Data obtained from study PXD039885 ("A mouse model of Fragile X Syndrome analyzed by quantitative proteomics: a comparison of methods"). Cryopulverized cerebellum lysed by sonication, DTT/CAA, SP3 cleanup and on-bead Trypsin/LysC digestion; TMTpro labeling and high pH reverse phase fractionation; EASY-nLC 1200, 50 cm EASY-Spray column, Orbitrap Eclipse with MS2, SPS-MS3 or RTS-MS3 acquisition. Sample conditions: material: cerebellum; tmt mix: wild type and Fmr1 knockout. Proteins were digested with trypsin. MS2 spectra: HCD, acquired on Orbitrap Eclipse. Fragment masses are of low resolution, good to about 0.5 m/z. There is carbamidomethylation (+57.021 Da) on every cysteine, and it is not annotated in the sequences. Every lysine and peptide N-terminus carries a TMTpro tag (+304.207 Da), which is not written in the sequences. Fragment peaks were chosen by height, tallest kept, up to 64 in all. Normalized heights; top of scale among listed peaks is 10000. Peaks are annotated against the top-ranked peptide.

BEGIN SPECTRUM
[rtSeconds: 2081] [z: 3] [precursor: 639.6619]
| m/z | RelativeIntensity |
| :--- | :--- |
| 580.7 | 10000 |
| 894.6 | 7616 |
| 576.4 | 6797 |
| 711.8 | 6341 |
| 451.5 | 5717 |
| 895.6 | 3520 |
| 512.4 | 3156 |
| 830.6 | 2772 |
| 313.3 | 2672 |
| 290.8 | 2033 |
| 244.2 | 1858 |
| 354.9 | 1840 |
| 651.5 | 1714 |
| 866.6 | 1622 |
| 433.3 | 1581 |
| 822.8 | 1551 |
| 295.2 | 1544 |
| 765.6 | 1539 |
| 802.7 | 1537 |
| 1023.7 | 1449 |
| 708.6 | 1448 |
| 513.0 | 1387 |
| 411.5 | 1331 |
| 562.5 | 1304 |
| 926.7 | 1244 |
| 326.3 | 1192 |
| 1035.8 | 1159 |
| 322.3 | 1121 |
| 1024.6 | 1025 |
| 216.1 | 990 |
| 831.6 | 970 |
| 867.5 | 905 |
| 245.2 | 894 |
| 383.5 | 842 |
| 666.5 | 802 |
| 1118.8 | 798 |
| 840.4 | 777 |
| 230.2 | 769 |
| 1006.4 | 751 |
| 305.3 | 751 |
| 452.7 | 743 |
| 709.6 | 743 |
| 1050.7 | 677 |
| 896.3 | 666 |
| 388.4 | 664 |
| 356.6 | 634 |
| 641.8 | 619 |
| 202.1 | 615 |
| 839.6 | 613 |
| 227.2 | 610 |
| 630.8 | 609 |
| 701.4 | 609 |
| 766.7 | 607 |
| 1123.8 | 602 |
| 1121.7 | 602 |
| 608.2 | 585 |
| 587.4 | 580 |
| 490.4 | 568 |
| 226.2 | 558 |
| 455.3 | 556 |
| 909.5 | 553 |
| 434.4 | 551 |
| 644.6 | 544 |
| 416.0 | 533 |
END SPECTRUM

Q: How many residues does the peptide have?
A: The peptide has 13 residues.

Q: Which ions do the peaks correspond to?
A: y2(2+) or b3(2+) 290.8 | b5(2+) 354.9 | b6(2+) 383.5 | y1 451.5 | y6(2+) 512.4 | b3-H2O or y2-H2O 562.5 | y2 580.7 | b4 651.5 | b5 708.6 | b5 isotope 709.6 | y3 711.8 | b6 765.6 | b6 isotope 766.7 | y4 839.6 | b7 894.6 | b7 isotope 895.6 | y5 926.7 | y6 1023.7 | y6 isotope 1024.6

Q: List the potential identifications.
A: GAM[+15.9949]AGGEPSQMEK
Conf.: high

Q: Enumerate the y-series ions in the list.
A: y1, y2, y3, y4, y5 and y6.

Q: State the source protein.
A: MAP7 domain-containing protein 2 (Map7d2, A2AG50), residues 286 to 298.